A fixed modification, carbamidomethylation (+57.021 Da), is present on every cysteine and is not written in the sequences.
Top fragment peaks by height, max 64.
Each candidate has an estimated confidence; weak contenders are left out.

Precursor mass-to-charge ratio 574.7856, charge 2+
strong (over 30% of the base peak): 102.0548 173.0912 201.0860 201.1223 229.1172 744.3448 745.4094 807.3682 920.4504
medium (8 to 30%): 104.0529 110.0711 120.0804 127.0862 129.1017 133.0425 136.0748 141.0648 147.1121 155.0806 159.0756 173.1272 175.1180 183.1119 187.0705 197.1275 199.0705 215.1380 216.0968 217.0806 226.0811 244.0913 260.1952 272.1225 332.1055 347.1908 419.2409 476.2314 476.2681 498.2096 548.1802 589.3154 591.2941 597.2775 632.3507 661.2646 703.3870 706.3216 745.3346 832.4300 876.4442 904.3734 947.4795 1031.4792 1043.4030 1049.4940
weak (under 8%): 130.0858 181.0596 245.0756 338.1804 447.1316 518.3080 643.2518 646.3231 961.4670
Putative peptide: VEITDDSELK
Chance of being right: 0.99
Lower-ranked matches: none close
Modifications: none | Molecular formula: C48H81N11O21 | Calculated monoisotopic mass: 1147.5608 Da | Mass error: -3.7 ppm | Explained intensity: 41% | Cleavages seen: 8 of 9 | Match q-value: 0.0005 | Peptide ends: one end was not made by the enzyme | Residues the ladder does not order: S7-E8
Assigned peaks: {"immonium E": 102.05, "y1-18": 129.10, "y1-17": 130.09, "y1": 147.11, "a2": 201.12, "b2": 229.12, "y2": 260.20, "int. TDD": 332.11, "int. DDSE": 447.13, "y4": 476.27, "y5": 591.29, "y6": 706.32, "y7": 807.37, "y8": 920.45, "y9-18": 1031.48, "y9": 1049.49}

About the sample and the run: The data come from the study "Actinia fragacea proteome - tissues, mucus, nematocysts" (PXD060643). The biological source of the sample is Actinia fragacea. The sample: extract: SDT buffer protein extract, trypsin digest. Proteins were subjected to digestion with trypsin. Acquisition: HCD on Q Exactive HF.